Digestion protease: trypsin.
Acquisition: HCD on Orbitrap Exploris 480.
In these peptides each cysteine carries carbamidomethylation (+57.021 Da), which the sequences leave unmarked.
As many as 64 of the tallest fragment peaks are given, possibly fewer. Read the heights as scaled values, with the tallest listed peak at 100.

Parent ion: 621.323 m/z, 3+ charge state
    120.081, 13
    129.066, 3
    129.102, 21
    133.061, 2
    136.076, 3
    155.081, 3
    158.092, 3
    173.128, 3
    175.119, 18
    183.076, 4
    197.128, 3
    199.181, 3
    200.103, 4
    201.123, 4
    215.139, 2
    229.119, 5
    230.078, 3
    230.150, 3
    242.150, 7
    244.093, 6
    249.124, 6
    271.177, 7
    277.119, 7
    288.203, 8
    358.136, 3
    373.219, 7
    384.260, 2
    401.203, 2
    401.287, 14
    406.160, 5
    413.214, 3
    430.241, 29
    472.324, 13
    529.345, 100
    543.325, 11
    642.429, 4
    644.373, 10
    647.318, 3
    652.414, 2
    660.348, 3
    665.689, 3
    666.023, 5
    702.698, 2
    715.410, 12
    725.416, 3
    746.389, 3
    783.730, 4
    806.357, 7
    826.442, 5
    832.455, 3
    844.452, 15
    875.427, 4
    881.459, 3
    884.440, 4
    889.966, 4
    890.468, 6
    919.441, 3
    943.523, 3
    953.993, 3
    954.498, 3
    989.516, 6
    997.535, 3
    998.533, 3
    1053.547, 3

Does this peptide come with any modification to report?
No, nothing to report.

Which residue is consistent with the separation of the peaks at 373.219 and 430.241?
Gap: 57.022 | Match: glycine (G) | Residue mass: 57.021

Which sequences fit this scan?
1. FEELTADLVEATLGPTR | almost certain, 99%

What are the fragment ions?
120.08 is imm F, 158.09 is y1-NH3, 175.12 is y1, 249.12 is a2, 277.12 is b2, 373.22 is y3, 401.20 is internal LTAD, 406.16 is b3, 413.21 is y4-NH3, 430.24 is y4, 543.33 is y5, 644.37 is y6, 715.41 is y7, 806.36 is b7, 826.44 is y8-H2O, 844.45 is y8, 919.44 is b8, 943.52 is y9

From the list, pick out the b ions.
b2, b3, b7 and b8.

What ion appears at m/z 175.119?
Peak at m/z 175.119, assigned y1: the last residue (R), charge 1+.

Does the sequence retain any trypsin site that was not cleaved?
No missed sites.